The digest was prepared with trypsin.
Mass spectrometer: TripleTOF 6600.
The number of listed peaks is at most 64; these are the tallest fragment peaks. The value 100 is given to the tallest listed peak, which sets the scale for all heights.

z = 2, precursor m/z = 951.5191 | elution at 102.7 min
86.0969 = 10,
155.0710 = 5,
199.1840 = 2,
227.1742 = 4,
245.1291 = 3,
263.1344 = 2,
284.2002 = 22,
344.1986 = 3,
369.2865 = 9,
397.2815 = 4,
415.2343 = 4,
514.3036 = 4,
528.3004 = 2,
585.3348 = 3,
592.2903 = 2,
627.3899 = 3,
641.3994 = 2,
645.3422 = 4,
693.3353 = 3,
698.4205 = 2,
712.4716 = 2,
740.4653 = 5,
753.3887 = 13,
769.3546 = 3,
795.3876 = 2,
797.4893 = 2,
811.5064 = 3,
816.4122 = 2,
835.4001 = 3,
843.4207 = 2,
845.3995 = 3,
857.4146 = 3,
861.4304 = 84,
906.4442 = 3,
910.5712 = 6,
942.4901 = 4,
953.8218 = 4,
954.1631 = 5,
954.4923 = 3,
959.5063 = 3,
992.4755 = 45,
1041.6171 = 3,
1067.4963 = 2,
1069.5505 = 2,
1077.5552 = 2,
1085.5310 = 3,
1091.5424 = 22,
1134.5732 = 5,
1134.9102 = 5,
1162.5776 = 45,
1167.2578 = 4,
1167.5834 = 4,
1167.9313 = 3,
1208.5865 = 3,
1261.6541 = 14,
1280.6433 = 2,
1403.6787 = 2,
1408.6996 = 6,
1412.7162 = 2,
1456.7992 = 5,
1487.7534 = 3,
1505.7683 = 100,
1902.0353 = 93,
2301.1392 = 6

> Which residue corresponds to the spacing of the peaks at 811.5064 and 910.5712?
The difference is 99.0648, which corresponds to valine (V), residue mass 99.0684.

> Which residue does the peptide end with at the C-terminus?
K, that is, lysine.

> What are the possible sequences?
LLGLPFVAVMPATTSQEK
Confidence: 0.99
Competing matches: none in contention

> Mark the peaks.
86.0969 immonium L/I, 199.1840 a2, 227.1742 b2, 245.1291 int PF, 284.2002 b3, 344.1986 int PFV, 369.2865 a4, 397.2815 b4, 415.2343 int GLPF, 514.3036 int PFVAV, 592.2903 y5, 641.3994 b6, 645.3422 int PFVAVM, 693.3353 y6, 712.4716 a7, 740.4653 b7, 753.3887 y14++, 811.5064 b8, 843.4207 y8-H2O, 861.4304 y8, 910.5712 b9, 992.4755 y9, 1041.6171 b10, 1091.5424 y10, 1162.5776 y11, 1261.6541 y12, 1408.6996 y13, 1487.7534 y14-H2O, 1505.7683 y14, 1902.0353 precursor